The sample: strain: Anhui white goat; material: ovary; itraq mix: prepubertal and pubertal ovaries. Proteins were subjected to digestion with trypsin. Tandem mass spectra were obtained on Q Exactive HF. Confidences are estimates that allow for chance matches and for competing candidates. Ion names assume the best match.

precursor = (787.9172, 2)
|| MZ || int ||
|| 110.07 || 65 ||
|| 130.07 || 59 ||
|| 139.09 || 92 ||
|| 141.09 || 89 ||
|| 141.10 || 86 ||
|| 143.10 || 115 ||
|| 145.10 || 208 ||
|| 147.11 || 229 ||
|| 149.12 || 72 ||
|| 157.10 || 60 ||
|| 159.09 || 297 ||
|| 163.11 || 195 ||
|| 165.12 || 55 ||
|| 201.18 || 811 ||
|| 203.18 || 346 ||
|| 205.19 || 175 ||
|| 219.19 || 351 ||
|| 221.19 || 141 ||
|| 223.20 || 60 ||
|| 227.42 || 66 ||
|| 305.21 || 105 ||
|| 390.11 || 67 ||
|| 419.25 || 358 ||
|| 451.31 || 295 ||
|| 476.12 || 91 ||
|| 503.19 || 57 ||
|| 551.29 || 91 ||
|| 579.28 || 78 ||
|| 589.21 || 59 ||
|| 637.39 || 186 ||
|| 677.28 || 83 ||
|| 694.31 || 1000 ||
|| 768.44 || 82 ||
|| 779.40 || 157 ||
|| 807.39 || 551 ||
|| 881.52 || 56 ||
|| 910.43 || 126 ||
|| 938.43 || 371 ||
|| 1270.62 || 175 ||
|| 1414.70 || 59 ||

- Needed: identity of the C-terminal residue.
  It is lysine (K).

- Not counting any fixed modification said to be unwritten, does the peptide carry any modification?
  Yes. What should be reported: an iTRAQ 8-plex tag on the N-terminus, carbamidomethylation on C2 and an iTRAQ 8-plex tag on K7.

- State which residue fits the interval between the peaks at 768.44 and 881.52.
  Gap: 113.08 | Match: leucine or isoleucine (L/I) | Residue mass: 113.08

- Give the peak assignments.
  * 451.31 = y1 +K[iTRAQ8plex]
* 637.39 = y2 +W
* 768.44 = y3 +M
* 881.52 = y4 +L
* 419.25 = b1 +[iTRAQ8plex]-N
* 579.28 = b2 +C[Carbamidomethyl]
* 694.31 = b3 +D
* 807.39 = b4 +L
* 938.43 = b5 +M
* 677.28 = b3-NH3
* 551.29 = a2
* 779.40 = parent-NH3²⁺
* 159.09 = immonium W

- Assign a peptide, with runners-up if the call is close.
  [iTRAQ8plex]-NC[Carbamidomethyl]DLMWK[iTRAQ8plex] [0.99]

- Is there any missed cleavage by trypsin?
  No missed sites.